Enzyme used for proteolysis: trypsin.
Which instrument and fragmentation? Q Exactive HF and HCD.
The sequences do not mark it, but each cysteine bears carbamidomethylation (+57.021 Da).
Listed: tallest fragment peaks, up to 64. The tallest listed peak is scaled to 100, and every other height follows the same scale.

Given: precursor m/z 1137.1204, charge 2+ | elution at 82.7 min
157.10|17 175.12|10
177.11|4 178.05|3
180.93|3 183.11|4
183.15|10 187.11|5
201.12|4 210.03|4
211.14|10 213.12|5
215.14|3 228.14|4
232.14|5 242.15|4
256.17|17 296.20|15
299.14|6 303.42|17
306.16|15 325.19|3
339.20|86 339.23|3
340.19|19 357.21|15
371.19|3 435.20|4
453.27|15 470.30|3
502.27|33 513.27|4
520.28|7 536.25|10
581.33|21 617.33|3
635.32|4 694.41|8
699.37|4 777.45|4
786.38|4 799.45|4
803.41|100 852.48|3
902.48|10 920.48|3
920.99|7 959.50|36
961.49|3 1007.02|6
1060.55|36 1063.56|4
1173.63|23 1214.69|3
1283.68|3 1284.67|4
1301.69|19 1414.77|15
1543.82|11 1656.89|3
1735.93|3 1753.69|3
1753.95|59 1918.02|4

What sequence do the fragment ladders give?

The uncharged mass of the precursor at m/z 1137.1204 (2+) is 2272.226 Da.

y ions in order from the C-terminus, measured from water plus a proton (19.018):
y1 175.12: +156.10 = R
y2 306.16: +131.04 = M
y3 435.20: +129.04 = E
y4 536.25: +101.05 = T
y5 635.32: +99.07 = V
y7 803.41: +168.09 = possibly A + P (order not shown)
y8 902.48: +99.07 = V
y9 959.50: +57.02 = G
y10 1060.55: +101.05 = T
y11 1173.63: +113.08 = L/I
y12 1301.69: +128.06 = Q
y13 1414.77: +113.08 = L/I
y14 1543.82: +129.05 = E
y15 1656.89: +113.07 = L/I
y16 1753.95: +97.06 = P
From the last y ion to the intact peptide (MH+): 519.28 = a stretch of undetermined residues

b ladder, read from the N-terminal end, beginning with a proton (1.007):
b 157.10: +156.09 = possibly R, or G + V (order not shown)
b 256.17: +99.07 = V
b 357.21: +101.04 = T
b 520.28: +163.07 = Y
b 617.33: +97.05 = P

Reading, N- to C-terminus: <156.09>VTYPLELQLTGV<168.09>VTEMR (unresolved stretches are given as masses). Any L could be I.

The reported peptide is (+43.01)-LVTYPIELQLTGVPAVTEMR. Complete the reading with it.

(+43.01)-L weighs 156.090, for the gap of 156.09.
PA weighs 168.090, for the gap of 168.09.
The peptide's calculated mass is 2272.214 Da.

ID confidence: fairly high
Labelled peaks: b1 157.10, y1 175.12, int VT-H2O 183.11, int PI-CO 183.15, int VT 201.12, int PI 211.14, int LT 215.14, int LQ 242.15, b2 256.17, y2 306.16, int GVPA 325.19, b3-H2O 339.20, int PIE 340.19, b3 357.21, int ELQ 371.19, y3 435.20, int PIEL 453.27, b4-H2O 502.27, b4 520.28, y4 536.25, int PIELQ 581.33, b5 617.33, y5 635.32, int PIELQL 694.41, y13-NH3^2 699.37, y7-NH3 786.38, y7 803.41, y8 902.48, y9 959.50, y10 1060.55, y11 1173.63, y12-H2O 1283.68, y12-NH3 1284.67, y12 1301.69, y13 1414.77, y14 1543.82, y15 1656.89, y16-H2O 1735.93, y16 1753.95